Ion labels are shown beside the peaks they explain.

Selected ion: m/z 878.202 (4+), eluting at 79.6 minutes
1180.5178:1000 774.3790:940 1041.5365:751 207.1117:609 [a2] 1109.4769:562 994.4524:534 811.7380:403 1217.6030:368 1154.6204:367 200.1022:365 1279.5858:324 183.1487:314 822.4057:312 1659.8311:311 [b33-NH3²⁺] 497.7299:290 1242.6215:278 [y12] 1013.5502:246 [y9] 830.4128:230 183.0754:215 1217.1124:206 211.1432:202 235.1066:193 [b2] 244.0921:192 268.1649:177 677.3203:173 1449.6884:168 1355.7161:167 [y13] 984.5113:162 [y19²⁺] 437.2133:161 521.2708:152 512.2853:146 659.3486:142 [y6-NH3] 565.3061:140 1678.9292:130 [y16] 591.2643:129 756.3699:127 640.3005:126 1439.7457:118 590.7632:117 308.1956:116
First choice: SFDQISNAVAHIASTGTMPIILGGDHSIGFPTVR, uncertain

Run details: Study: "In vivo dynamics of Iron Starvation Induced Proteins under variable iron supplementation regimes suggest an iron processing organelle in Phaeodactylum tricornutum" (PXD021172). The sample comes from Phaeodactylum tricornutum. The sample: material: cells. Digestion of the proteins employed trypsin. The data come from Q Exactive Plus.